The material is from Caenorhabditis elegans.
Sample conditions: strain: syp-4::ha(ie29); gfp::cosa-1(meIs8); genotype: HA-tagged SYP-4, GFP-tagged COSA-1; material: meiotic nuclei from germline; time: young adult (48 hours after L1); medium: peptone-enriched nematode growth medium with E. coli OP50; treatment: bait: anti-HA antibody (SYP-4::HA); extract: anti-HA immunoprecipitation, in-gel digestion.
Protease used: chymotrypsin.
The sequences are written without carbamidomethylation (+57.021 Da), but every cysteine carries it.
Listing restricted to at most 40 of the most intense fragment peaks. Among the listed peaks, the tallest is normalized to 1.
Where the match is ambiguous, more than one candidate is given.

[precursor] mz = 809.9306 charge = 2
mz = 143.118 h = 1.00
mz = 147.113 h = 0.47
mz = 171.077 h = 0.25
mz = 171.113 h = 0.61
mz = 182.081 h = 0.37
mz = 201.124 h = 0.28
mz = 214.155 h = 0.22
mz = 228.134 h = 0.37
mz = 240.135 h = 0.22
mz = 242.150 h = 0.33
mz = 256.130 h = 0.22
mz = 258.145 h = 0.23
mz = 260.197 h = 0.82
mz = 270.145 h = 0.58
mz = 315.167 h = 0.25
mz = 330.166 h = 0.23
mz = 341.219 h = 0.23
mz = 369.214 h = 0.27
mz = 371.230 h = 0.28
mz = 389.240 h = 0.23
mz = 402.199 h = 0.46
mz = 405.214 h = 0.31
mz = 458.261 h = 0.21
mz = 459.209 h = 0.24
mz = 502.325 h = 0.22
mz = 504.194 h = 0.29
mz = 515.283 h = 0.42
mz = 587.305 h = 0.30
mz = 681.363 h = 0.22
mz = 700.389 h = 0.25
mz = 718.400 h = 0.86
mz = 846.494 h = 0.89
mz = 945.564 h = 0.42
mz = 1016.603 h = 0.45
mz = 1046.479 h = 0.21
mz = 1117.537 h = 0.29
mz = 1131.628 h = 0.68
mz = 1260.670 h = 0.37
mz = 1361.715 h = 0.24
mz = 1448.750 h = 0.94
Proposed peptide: GISTEDAVKSEIELK
Match confidence: 0.99
Modifications: none | Theoretical neutral mass: 1617.8461 Da | Precursor mass error: +0.3 ppm | Matched intensity: 68% | Bond coverage: 12 of 14 | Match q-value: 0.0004 | Organism: Caenorhabditis elegans | Order not fixed by the main ion series: G1-I2, S10-E11
Peaks accounted for: a2 143.118 | y13 1448.750 | y7 846.494 | y6 718.400 | y2 260.197 | y10 1131.628 | b2 171.113 | y1 147.113 | y9 1016.603 | y8 945.564 | y11 1260.670 | b11 1117.537 | int(IS) 201.124 | y3-H2O 371.230 | y6-H2O 700.389 | y12 1361.715 | int(SEIE) 459.209 | b3 258.145 | int(SEI) 330.166 | y3 389.240 | b3-H2O 240.135 | y4 502.325 | y12++ 681.363 | int(KSEI) 458.261